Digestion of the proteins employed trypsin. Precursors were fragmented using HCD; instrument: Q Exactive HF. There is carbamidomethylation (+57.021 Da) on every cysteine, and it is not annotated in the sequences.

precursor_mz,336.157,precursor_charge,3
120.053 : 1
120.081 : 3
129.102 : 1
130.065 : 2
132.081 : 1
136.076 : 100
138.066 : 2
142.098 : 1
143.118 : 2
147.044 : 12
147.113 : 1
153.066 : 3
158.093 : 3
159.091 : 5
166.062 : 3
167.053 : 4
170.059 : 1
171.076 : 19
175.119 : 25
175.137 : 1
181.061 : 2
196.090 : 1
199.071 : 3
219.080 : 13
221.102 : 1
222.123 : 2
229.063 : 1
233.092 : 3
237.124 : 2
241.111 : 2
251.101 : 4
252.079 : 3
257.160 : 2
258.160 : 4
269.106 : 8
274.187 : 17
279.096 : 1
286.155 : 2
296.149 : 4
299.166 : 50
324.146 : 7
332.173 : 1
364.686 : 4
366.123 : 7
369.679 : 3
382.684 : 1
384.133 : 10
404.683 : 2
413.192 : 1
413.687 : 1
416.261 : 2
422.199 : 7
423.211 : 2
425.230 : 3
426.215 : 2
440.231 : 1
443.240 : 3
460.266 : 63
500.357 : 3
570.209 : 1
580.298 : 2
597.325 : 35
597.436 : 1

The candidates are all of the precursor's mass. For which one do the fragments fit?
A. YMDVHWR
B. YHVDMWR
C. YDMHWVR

Option: C; peptide: YDMHWVR.

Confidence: 0.99
Labelled peaks: Imm-Y 136.076; y1-NH3 158.093; Imm-W 159.091; y1 175.119; y3-NH3 2+ 222.123; MH-CO internal 241.111; a2 251.101; y2-NH3 257.160; WV-CO internal 258.160; MH internal 269.106; y2 274.187; b2 279.096; WV internal 286.155; HW-CO internal 296.149; y4 2+ 299.166; HW internal 324.146; y5 2+ 364.686; DMH internal 384.133; y6-H2O 2+ 413.192; y6-NH3 2+ 413.687; y6 2+ 422.199; HWV internal 423.211; y3-NH3 443.240; y3 460.266; DMHW internal 570.209; y4-NH3 580.298; y4 597.325